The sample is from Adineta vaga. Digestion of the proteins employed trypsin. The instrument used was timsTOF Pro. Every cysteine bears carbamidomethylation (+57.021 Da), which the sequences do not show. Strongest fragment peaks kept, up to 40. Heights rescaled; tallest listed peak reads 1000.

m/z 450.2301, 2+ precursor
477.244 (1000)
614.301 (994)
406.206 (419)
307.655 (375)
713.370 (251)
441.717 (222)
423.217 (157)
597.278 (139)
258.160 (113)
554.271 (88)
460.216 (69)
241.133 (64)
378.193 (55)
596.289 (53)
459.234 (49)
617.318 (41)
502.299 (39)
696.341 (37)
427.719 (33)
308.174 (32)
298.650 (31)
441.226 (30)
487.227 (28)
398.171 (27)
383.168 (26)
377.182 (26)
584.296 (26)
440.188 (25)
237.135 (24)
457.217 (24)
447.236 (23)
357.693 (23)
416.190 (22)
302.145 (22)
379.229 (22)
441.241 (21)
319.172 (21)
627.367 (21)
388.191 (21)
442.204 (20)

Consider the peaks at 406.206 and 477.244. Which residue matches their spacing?
The distance between the peaks is 71.038, which fits the residue mass of alanine (A), 71.037.

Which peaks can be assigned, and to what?
477.244: y(5); 614.301: y(6); 406.206: y(4); 307.655: y(6)(2+); 713.370: y(7); 441.717: parent-NH3(2+); 423.217: b(3); 597.278: y(6)-NH3; 258.160: a(2); 460.216: y(5)-NH3; 596.289: y(6)-H2O; 459.234: y(5)-H2O; 696.341: y(7)-NH3; 308.174: internal VHA; 298.650: y(6)-H2O(2+); 441.226: parent-H2O(2+); 383.168: internal HASS; 237.135: internal VH; 302.145: y(3)-NH3; 319.172: y(3); 388.191: y(4)-H2O

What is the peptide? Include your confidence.
WVHASSGR
How sure: very high